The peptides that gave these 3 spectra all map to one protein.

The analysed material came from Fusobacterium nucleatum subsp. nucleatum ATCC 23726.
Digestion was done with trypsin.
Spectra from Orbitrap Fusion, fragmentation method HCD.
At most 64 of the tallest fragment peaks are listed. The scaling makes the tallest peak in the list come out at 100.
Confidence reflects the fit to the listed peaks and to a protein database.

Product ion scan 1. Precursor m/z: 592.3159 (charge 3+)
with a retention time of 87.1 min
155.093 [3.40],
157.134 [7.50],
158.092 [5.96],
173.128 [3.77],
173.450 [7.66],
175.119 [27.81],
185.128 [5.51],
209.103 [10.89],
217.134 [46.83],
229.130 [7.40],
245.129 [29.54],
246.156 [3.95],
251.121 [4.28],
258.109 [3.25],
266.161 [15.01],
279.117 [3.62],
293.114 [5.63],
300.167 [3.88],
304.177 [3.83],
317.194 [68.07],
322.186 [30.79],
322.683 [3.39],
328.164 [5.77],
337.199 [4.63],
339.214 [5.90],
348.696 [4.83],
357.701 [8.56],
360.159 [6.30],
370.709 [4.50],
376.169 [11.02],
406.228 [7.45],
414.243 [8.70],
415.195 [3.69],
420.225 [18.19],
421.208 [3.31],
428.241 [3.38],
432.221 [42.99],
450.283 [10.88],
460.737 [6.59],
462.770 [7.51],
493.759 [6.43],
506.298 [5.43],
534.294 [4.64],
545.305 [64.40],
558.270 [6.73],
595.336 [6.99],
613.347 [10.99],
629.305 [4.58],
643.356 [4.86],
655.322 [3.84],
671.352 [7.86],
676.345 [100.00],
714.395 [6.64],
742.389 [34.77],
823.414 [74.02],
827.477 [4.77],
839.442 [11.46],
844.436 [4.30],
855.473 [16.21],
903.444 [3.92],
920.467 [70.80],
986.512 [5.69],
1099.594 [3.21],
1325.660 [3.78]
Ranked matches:
1. IAHKYEIPFMLDAAR 99%
Fragment ions: 157.134: a2; 158.092: y1-NH3; 175.119: y1; 185.128: b2; 209.103: int. AH; 217.134: b4-NH3²⁺; 229.130: y2-NH3; 245.129: int. PF; 246.156: y2; 251.121: int. FM-CO; 258.109: int. DAA; 266.161: int. HK; 279.117: int. FM; 293.114: int. YE; 300.167: y3-NH3; 304.177: b3-H2O; 317.194: y3; 322.186: b3; 337.199: int. AHK; 360.159: int. MLD; 376.169: int. PFM; 415.195: y4-NH3; 421.208: int. KYE; 428.241: b7²⁺; 432.221: y4; 450.283: b4; 460.737: y8²⁺; 534.294: int. KYEI; 545.305: y5; 558.270: int. HKYE; 595.336: b5-H2O; 613.347: b5; 676.345: y6; 714.395: a6; 742.389: b6; 823.414: y7; 827.477: a7; 855.473: b7; 903.444: y8-NH3; 920.467: y8; 1099.594: b9; 1325.660: y11

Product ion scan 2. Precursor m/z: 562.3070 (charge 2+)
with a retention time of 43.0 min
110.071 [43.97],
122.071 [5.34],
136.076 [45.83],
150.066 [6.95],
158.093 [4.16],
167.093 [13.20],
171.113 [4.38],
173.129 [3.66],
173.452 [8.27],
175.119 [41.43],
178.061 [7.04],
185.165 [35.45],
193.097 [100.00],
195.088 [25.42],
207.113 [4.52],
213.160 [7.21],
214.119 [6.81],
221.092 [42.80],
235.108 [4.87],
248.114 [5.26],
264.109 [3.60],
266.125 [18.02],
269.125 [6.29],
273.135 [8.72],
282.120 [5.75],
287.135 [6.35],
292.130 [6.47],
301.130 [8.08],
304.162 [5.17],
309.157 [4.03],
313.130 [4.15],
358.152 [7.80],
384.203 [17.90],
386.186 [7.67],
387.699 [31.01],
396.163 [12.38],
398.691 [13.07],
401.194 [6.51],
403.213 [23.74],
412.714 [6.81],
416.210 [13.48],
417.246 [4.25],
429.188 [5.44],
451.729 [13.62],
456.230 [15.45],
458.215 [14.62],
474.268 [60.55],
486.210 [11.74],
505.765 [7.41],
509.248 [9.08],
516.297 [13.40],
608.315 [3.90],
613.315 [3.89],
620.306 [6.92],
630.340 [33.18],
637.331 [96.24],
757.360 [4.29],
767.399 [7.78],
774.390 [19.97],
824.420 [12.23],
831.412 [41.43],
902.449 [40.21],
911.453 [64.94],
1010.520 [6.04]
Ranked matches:
1. IVSGHNLPMR 99%
Fragment ions: 110.071: immonium H; 158.093: y1-NH3; 175.119: y1; 185.165: a2; 213.160: b2; 264.109: int. SGH-H2O; 282.120: int. SGH; 384.203: y6²⁺; 386.186: y3-NH3; 396.163: int. SGHN; 403.213: y3; 412.714: y7²⁺; 456.230: y8²⁺; 505.765: y9²⁺; 516.297: y4; 608.315: b6; 613.315: y5-NH3; 630.340: y5; 767.399: y6; 824.420: y7; 911.453: y8; 1010.520: y9
Probable second peptide in the scan: GYAGHYGLER, 2+, precursor 561.77. Ions: 221.092: b2; 292.130: b3; 304.162: y2; 417.246: y3; 474.268: y4; 486.210: b5; 637.331: y5; 774.390: y6; 831.412: y7; 902.449: y8

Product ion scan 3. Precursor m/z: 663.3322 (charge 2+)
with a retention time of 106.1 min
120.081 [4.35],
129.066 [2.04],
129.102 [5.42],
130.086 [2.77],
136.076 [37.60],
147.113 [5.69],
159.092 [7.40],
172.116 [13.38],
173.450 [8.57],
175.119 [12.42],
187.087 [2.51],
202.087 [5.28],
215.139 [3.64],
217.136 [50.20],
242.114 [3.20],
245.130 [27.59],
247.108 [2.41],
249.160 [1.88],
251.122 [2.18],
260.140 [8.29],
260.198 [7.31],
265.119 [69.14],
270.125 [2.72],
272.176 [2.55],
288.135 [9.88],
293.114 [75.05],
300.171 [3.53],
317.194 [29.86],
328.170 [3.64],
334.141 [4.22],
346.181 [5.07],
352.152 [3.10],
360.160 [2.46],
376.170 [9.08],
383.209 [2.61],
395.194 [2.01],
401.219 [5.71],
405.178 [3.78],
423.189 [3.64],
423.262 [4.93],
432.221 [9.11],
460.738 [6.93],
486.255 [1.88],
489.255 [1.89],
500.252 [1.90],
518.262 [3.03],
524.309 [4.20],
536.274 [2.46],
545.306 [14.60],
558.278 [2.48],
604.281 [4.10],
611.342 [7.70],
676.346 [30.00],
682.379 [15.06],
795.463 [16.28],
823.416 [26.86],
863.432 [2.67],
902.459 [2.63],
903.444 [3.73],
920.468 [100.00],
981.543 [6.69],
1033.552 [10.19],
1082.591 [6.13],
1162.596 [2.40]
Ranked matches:
1. YEIPFMLDAAR 99%
Fragment ions: 120.081: immonium F; 136.076: immonium Y; 175.119: y1; 245.130: int. PF; 265.119: a2; 293.114: b2; 300.171: y3-NH3; 317.194: y3; 360.160: int. MLD; 376.170: int. PFM; 432.221: y4; 460.738: y8²⁺; 489.255: int. IPFM; 545.306: y5; 604.281: int. PFMLD; 676.346: y6; 823.416: y7; 902.459: y8-H2O; 903.444: y8-NH3; 920.468: y8; 1033.552: y9; 1162.596: y10

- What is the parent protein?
  Beta-eliminating lyase (tnaA, D5RF17).

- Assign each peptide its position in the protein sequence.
  IAHKYEIPFMLDAAR (266-280), YEIPFMLDAAR (270-280), IVSGHNLPMR (522-531).

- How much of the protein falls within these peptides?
  The covered part amounts to 25 of 545 residues (5%).